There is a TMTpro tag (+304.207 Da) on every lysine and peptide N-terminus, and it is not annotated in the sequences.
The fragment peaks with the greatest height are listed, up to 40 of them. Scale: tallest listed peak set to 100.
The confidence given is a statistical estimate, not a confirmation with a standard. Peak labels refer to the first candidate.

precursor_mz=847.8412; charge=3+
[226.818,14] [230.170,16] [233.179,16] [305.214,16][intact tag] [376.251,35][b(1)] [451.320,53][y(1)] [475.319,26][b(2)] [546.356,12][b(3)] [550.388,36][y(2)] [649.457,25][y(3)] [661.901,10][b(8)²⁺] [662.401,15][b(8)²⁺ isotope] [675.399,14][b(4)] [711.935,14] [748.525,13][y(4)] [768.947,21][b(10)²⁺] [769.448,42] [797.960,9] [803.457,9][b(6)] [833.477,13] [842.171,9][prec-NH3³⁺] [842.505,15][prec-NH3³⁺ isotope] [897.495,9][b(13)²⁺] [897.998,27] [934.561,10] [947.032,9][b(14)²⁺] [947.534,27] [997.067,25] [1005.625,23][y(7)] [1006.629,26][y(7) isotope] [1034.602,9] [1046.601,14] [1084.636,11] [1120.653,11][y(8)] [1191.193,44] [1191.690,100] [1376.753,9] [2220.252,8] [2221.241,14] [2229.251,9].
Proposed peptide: AVAEGASKVDGAEVVVK
Reliability: 99%
Monoisotopic mass: 2540.4995 Da
Error: +0.9 ppm
Explained intensity: 48%
Precursor neutral mass: 2540.502 Da

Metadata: Digest: trypsin. Run on Orbitrap Fusion Lumos.